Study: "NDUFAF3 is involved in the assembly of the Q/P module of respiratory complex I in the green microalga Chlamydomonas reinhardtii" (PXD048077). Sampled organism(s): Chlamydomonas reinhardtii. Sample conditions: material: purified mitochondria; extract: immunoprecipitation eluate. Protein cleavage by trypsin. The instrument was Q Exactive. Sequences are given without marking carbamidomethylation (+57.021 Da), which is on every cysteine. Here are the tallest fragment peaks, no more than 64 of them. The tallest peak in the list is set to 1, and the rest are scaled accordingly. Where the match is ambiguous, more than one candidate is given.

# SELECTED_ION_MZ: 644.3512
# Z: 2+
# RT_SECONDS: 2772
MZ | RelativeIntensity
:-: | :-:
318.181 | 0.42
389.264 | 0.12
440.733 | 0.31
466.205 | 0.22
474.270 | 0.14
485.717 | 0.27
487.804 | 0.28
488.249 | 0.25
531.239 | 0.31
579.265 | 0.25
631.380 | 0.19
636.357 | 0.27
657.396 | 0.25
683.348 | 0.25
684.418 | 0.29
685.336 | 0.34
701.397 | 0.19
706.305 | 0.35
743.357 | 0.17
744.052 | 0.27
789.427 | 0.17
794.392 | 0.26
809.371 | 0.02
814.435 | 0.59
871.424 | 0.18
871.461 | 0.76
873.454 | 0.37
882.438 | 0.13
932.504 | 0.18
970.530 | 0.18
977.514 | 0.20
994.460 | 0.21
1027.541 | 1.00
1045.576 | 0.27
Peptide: LFGVGPDLLGDGK (confidence 0.90)
Mods: none; Theoretical neutral mass: 1286.6871 Da; Protein: Intraflagellar transport protein 144 (IFT144, A9XPA7); Species: Chlamydomonas reinhardtii; Measured neutral mass: 1286.688 Da; Stretches of unproven order: L1-F2, P6-K13
Labelled peaks: y8 at 814.435, y9 at 871.461, y10 at 970.530, y11 at 1027.541, b3 at 318.181, b5 at 474.270